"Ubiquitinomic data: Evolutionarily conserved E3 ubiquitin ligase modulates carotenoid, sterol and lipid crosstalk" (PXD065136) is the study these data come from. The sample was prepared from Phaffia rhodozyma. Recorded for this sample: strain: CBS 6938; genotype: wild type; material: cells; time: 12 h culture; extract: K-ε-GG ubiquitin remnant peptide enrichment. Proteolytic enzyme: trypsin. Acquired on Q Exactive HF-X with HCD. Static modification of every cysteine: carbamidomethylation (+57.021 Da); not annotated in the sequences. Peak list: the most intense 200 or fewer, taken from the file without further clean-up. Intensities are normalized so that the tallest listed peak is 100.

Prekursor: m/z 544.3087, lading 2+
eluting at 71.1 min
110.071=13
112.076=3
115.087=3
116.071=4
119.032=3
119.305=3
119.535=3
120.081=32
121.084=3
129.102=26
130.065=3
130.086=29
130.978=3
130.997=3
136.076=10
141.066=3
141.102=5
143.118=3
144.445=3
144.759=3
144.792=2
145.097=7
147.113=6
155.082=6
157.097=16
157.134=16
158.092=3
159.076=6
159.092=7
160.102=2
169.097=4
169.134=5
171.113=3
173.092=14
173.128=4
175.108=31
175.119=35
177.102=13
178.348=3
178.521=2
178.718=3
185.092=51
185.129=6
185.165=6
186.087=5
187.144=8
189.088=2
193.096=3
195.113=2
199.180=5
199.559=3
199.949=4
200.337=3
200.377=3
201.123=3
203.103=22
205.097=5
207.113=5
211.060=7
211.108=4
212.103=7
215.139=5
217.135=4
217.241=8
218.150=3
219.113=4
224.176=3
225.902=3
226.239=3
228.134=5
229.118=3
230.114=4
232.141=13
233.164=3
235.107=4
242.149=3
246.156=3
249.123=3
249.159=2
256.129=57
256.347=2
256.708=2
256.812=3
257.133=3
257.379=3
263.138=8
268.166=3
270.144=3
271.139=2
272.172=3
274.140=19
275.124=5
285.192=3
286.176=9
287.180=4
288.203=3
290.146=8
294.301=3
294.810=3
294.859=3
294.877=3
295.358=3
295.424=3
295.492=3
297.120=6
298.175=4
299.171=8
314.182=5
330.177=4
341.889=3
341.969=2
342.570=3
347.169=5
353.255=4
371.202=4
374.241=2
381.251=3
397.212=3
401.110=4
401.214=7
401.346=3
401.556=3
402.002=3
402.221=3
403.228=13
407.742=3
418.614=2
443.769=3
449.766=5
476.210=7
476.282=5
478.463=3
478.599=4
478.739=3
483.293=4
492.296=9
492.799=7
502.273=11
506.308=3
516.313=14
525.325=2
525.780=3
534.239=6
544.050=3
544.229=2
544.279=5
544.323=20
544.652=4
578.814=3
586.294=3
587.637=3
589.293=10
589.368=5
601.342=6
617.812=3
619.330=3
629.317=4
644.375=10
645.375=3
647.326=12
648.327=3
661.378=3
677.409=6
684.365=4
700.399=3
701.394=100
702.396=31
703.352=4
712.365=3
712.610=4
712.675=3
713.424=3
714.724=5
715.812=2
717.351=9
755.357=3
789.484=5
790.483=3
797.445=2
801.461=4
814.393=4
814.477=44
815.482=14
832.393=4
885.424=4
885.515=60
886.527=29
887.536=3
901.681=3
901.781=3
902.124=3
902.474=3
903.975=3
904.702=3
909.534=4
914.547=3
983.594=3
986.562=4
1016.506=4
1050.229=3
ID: TTALGQLIDR, probability 0.99
Formula: C46H82N14O16
Calculated mass: 1086.6033 Da
Error: -0.4 ppm
Share of listed intensity explained: 46%
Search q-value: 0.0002
Source protein: Thymidylate kinase (A0A0F7SFT8)
Protein positions: 57-66
Neutral mass: 1086.603 Da
Residues the ladder does not order: none
Assigned peaks: int LG-CO (143.118), int TA-CO (145.097), int TA-H2O (155.082), int AL-CO (157.134), y_1-NH3 (158.092), int LG (171.113), int TA (173.092), a_2 (175.108), y_1 (175.119), b_2-H2O (185.092), int AL (185.129), int GQ (186.087), int ID-CO (201.123), b_2 (203.103), int ID (229.118), int QL (242.149), b_3-H2O (256.129), int TAL-H2O (268.166), b_3 (274.140), int TAL (286.176), int TAL iso1 (287.180), y_2 (290.146), int LGQ (299.171), y_3 (403.228), y_7++ (407.742), y_4 (516.313), y_5 (644.375), y_5 iso1 (645.375), y_6-NH3 (684.365), y_6 (701.394), y_6 iso1 (702.396), y_7-NH3 (797.445), y_7 (814.477), y_7 iso1 (815.482), y_8 (885.515), y_8 iso1 (886.527), y_8 iso2 (887.536), y_9 (986.562)